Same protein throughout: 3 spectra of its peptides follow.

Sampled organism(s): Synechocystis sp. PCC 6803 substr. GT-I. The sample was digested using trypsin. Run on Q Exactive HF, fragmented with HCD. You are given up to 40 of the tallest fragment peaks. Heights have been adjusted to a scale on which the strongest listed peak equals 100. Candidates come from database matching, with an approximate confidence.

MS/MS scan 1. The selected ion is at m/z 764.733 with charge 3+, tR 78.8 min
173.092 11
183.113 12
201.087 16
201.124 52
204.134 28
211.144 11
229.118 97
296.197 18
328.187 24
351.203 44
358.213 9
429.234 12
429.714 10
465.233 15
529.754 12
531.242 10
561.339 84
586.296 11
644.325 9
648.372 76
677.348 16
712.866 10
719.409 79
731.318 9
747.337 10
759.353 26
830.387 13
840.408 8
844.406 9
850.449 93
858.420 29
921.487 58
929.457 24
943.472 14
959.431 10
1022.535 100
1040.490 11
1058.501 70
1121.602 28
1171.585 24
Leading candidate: VEVTSQDVAELVTAMASPLFGK (confidence 99%)
Peak assignments:
m/z 1022.535: y10+
m/z 229.118: b2+
m/z 850.449: y8+
m/z 561.339: y5+
m/z 719.409: y7+
m/z 648.372: y6+
m/z 1058.501: b10+
m/z 921.487: y9+
m/z 201.124: a2+
m/z 351.203: y3+
m/z 858.420: b8+
m/z 1121.602: y11+
m/z 204.134: y2+
m/z 759.353: b7+
m/z 328.187: b3+
m/z 929.457: b9+
m/z 1171.585: b11+
m/z 201.087: internal AE
m/z 429.234: b4+
m/z 173.092: internal TA
m/z 1040.490: b10-H2O+
m/z 211.144: internal PL
m/z 358.213: internal PLF
m/z 644.325: b6+
m/z 840.408: b8-H2O+

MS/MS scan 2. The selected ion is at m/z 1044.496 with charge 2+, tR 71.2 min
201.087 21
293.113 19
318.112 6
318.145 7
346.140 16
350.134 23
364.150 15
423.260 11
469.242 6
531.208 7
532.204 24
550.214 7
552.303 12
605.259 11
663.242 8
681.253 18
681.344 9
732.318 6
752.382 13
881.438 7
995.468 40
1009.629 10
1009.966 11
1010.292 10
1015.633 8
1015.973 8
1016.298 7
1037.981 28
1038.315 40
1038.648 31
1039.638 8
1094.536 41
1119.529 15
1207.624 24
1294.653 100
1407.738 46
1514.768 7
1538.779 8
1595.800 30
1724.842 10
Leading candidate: EAYEGMISLVNEAEEYLK (confidence 99%)
Peak assignments:
m/z 1294.653: y11+
m/z 1407.738: y12+
m/z 1094.536: y9+
m/z 995.468: y8+
m/z 1595.800: y14+
m/z 532.204: b5-H2O+
m/z 1207.624: y10+
m/z 350.134: internal YEG
m/z 201.087: b2+
m/z 293.113: internal YE
m/z 681.253: b6+
m/z 346.140: b3-H2O+
m/z 364.150: b3+
m/z 752.382: y6+
m/z 552.303: y4+
m/z 423.260: y3+
m/z 1724.842: y15+
m/z 681.344: y5+
m/z 1538.779: y13+
m/z 663.242: b6-H2O+
m/z 550.214: b5+
m/z 318.112: internal EGM

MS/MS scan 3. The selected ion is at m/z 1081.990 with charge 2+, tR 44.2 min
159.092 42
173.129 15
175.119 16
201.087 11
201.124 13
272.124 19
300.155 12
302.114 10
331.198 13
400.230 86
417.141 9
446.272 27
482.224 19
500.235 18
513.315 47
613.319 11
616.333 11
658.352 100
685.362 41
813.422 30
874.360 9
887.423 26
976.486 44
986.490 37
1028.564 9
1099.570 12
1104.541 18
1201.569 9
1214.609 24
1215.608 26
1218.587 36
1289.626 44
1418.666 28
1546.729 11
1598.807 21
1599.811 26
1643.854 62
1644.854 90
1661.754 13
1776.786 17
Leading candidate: SLWDDQEANQYQGDLPQR (confidence 99%)
Peak assignments:
m/z 400.230: y3+
m/z 513.315: y4+
m/z 1289.626: y11+
m/z 976.486: y8+
m/z 159.092: immonium W
m/z 685.362: y6+
m/z 1218.587: y10+
m/z 813.422: y7+
m/z 1418.666: y12+
m/z 1104.541: y9+
m/z 1776.786: y15+
m/z 175.119: y1+
m/z 173.129: a2+
m/z 201.124: b2+
m/z 1661.754: y14+
m/z 201.087: internal EA
m/z 1546.729: y13+
m/z 302.114: internal WD
m/z 874.360: b7+
m/z 417.141: internal WDD
m/z 1201.569: y10-NH3+

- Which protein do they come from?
  Short-chain alcohol dehydrogenase family (slr1208, P73359).

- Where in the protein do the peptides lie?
  SLWDDQEANQYQGDLPQR (3-20), EAYEGMISLVNEAEEYLK (204-221), VEVTSQDVAELVTAMASPLFGK (620-641).

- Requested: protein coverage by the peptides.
  9% coverage, from 58 of 657 residues.